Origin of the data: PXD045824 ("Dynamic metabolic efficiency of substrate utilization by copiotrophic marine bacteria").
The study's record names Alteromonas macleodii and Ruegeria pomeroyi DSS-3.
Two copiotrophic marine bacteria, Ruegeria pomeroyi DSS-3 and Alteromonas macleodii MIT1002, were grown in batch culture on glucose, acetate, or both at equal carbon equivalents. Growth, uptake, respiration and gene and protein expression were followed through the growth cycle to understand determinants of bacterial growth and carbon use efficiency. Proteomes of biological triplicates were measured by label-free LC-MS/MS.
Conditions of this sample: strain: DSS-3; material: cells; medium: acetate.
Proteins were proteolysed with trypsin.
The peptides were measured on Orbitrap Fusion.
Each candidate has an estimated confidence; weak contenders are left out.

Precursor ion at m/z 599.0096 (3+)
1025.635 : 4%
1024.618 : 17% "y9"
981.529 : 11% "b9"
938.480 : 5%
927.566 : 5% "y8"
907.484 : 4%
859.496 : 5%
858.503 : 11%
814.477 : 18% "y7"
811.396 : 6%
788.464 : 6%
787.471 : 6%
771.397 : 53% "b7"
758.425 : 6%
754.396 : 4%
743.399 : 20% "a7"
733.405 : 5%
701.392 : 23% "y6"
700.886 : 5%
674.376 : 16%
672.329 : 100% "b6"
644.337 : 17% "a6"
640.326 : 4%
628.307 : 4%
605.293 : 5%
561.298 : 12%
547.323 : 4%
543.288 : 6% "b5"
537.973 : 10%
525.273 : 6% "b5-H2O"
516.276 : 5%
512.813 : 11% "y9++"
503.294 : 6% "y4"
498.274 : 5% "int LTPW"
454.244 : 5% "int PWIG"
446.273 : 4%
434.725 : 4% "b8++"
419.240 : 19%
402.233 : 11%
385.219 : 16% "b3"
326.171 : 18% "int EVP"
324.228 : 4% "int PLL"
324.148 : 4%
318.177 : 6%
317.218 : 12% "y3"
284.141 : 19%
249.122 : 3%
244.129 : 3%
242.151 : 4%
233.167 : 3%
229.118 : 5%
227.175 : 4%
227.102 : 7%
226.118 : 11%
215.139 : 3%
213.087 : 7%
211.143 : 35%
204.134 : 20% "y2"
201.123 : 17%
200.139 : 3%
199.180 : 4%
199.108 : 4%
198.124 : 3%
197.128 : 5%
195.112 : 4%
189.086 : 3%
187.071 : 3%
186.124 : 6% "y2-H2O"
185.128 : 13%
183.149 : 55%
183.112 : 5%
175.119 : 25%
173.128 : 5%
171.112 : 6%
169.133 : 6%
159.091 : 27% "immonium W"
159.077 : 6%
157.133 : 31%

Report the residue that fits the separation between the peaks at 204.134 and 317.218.
The residue matching the gap of 113.084 is leucine or isoleucine (L/I), residue mass 113.084.

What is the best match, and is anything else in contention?
RIDGTEVPLLTPWIGK (confidence 0.99)

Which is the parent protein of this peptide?
NADH:ubiquinone oxidoreductase 41 kD complex I subunit (nuoE, Q5LPR9, Ruegeria pomeroyi), residues 221 to 236.

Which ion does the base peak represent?
m/z 672.329 represents b6, namely the first 6 residues (RIDGTE), charge 1+.

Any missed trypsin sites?
It contains 1, located after R1.